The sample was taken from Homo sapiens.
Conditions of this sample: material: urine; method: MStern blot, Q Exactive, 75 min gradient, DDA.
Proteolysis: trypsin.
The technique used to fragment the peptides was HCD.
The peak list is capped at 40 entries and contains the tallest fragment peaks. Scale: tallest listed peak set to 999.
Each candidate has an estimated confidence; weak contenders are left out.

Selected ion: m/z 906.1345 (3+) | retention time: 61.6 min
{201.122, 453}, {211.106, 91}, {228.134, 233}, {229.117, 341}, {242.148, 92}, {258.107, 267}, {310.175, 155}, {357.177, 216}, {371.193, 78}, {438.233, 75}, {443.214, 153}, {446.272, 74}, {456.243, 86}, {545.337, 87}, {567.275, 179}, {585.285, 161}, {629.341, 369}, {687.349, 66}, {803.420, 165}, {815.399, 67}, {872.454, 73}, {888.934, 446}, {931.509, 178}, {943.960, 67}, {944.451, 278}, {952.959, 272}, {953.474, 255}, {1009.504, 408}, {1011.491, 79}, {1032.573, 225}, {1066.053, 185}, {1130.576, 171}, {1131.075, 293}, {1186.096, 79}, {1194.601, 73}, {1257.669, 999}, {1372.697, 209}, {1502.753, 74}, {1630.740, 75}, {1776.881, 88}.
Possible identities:
1. EVVQEILQFQEDPQTKEEVASLR as its M+1 isotope [probable]
Mods: none
Matched intensity: 90%
Bond coverage: 15 of 22
From protein: Periplakin (PPL, O60437)
Taxon: Homo sapiens
Order taken from the database: E1-V2, Q10-E11, P13-Q14, A20-R23
Explained peaks: 1257.669 [y11] | 201.122 [a2] | 888.934 [y15++] | 1009.504 [y17++] | 629.341 [y11++] | 229.117 [b2] | 1131.075 [y19++ isotope] | 944.451 [y16-NH3++] | 952.959 [y16++] | 258.107 [internal-QE] | 228.134 [internal-VQ] | 1032.573 [y9] | 357.177 [internal-VQE] | 1372.697 [y12] | 1066.053 [y18++] | 567.275 [b5-H2O] | 931.509 [y8] | 1130.576 [y19++] | 803.420 [y7] | 585.285 [b5] | 310.175 [b3-H2O] | 242.148 [internal-LQ] | 211.106 [b2-H2O] | 1776.881 [y15] | 545.337 [y5] | 456.243 [b4] | 1186.096 [y20-NH3++] | 371.193 [internal-QEI] | 438.233 [b4-H2O] | 446.272 [y4] | 1194.601 [y20++] | 943.960 [y16-H2O++] | 815.399 [y14++]